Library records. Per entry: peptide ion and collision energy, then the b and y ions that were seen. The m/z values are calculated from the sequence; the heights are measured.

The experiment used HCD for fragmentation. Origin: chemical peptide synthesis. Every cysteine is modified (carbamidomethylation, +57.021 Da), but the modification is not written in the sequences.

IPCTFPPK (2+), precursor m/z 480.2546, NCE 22
147.1128;1 [y1]
211.1441;4 [b2]
244.1656;3 [y2]
341.2183;6 [y3]
371.1747;1 [b3]
375.1862;3 [y6++]
423.7126;100 [y7++]
488.2867;1 [y4]
589.3344;2 [y5]
619.2908;4 [b5]
716.3436;1 [b6]
749.3651;13 [y6]
846.4178;21 [y7]

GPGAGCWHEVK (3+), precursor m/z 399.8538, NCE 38
147.1128;100 [y1]
155.0815;65 [b2]
212.1030;17 [b3]
246.1812;28 [y2]
256.6450;14 [y4++]
283.1401;11 [b4]
375.2238;18 [y3]
493.7293;12 [y8++]
512.2827;58 [y4]
698.3621;32 [y5]
915.4141;24 [y7]

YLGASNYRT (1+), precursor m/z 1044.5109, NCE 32
276.1666;18 [y2]
277.1547;19 [b2]
334.1761;32 [b3]
405.2133;14 [b4]
439.2299;23 [y3]
606.2882;23 [b6]
768.3635;19 [y7]
769.3515;25 [b7]
925.4526;100 [b8]

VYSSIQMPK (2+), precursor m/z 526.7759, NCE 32
147.1128;13 [y1]
244.1656;31 [y2]
263.1390;18 [b2]
375.2061;16 [y3]
503.2646;9 [y4]
703.3807;14 [y6]
790.4128;100 [y7]
809.3862;4 [b7]
953.4761;29 [y8]

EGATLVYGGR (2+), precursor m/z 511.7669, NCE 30
175.1190;3 [y1]
187.0713;11 [b2]
232.1404;2 [y2]
258.1085;6 [b3]
276.1505;1 [y5++]
289.1619;25 [y3]
332.6925;1 [y6++]
359.1561;5 [b4]
452.2252;99 [y4]
472.2402;3 [b5]
551.2936;100 [y5]
571.3086;1 [b6]
664.3777;45 [y6]
765.4254;30 [y7]
836.4625;7 [y8]
893.4839;4 [y9]

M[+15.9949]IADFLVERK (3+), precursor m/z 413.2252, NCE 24
147.1128;3 [y1]
152.1106;6 [y2++]
216.6319;2 [y3++]
261.1267;7 [b2]
266.1661;24 [y4++]
303.2139;10 [y2]
322.7081;11 [y5++]
332.1638;3 [b3]
396.2423;35 [y6++]
432.2565;59 [y3]
447.1908;11 [b4]
453.7558;19 [y7++]
489.2744;100 [y8++]
531.3250;98 [y4]
545.8164;20 [y9++]
594.2592;14 [b5]
644.4090;14 [y5]
707.3433;3 [b6]
791.4774;4 [y6]
906.5043;3 [y7]
977.5414;1 [y8]

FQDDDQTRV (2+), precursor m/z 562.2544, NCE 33
118.0863;1 [y1]
274.1874;5 [y2]
276.1343;18 [b2]
375.2350;8 [y3]
391.1612;3 [b3]
488.7202;2 [y8++]
503.2936;20 [y4]
503.7149;1 [b8++]
506.1881;1 [b4]
618.3206;19 [y5]
621.2151;1 [b5]
733.3475;22 [y6]
848.3745;100 [y7]
976.4330;11 [y8]

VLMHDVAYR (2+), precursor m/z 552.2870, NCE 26
175.1190;8 [y1]
213.1598;38 [b2]
380.6905;55 [y6++]
409.2194;5 [y3]
446.2107;100 [y7++]
481.2592;7 [b4]
502.7527;34 [y8++]
508.2878;12 [y4]
596.2861;9 [b5]
623.3148;29 [y5]
695.3545;12 [b6]
760.3737;43 [y6]
766.3916;6 [b7]
891.4141;57 [y7]

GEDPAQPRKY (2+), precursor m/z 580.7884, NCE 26
187.0713;8 [b2]
302.0983;8 [b3]
310.1761;1 [y2]
399.1510;2 [b4]
430.2429;100 [y7++]
470.1881;3 [b5]
487.7563;37 [y8++]
563.3300;30 [y4]
598.2467;14 [b6]
691.3886;7 [y5]
762.4257;5 [y6]
851.4006;1 [b8]
859.4785;17 [y7]
974.5054;6 [y8]

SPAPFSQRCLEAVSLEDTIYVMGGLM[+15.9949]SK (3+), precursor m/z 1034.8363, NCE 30
147.1128;27 [y1]
185.0921;70 [b2]
256.1292;45 [b3]
381.1802;32 [y3]
551.2858;31 [y5]
608.3073;63 [y6]
608.3093;63 [y11++]
637.3033;43 [b11++]
672.8219;97 [b12++]
722.3561;49 [b13++]
739.3477;95 [y7]
765.8721;24 [b14++]
838.4161;73 [y8]
944.4489;17 [b17++]
994.9727;42 [b18++]
1001.4794;100 [y9]
1114.5635;27 [y10]
1215.6112;25 [y11]
1330.6382;40 [y12]
1344.6365;22 [b12]
1424.1899;20 [y25++]
1443.7050;40 [b13]
1459.6808;23 [y13]
1459.7085;23 [y26++]
1659.7969;17 [y15]

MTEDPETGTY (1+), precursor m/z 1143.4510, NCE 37
182.0812;41 [y1]
233.0954;100 [b2]
283.1288;67 [y2]
340.1503;12 [y3]
362.1380;28 [b3]
441.1980;17 [y4]
477.1650;67 [b4]
574.2177;12 [b5]
667.2933;33 [y6]
703.2603;9 [b6]

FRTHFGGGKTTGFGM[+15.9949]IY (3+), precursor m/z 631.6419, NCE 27
182.0812;33 [y1]
271.6453;2 [b4++]
295.1652;24 [y2]
304.1768;2 [b2]
345.1795;6 [b5++]
373.6903;6 [b6++]
402.2010;2 [b7++]
405.2245;1 [b3]
430.7117;1 [b8++]
442.2006;1 [y3]
494.7592;5 [b9++]
499.2221;1 [y4]
542.2834;19 [b4]
545.2831;3 [b10++]
624.3176;3 [b12++]
676.3212;1 [y13++]
689.3518;9 [b5]
697.8518;11 [b13++]
703.3120;1 [y6]
726.3625;26 [b14++]
746.3733;3 [b6]
799.8802;100 [b15++]
803.3947;2 [b7]
856.4223;19 [b16++]
860.4162;1 [b8]
988.5112;1 [b9]
1090.5238;1 [y10]
1147.5452;1 [y11]
1204.5667;1 [y12]

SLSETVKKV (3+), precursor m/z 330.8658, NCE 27
118.0863;8 [y1]
201.1234;20 [b2]
246.1812;18 [y2]
287.6998;10 [y5++]
352.2211;6 [y6++]
374.2762;20 [y3]
395.7371;100 [y7++]
417.1980;2 [b4]
437.2556;2 [b8++]
452.2791;17 [y8++]
473.3446;12 [y4]
574.3923;51 [y5]
703.4349;10 [y6]
790.4669;11 [y7]

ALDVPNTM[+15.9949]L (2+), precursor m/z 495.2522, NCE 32
132.1019;25 [y1]
185.1284;49 [b2]
279.1373;15 [y2]
300.1554;100 [b3]
380.1850;22 [y3]
399.2238;6 [b4]
494.2279;4 [y4]
591.2807;79 [y5]
610.3195;2 [b6]
690.3491;4 [y6]
711.3672;3 [b7]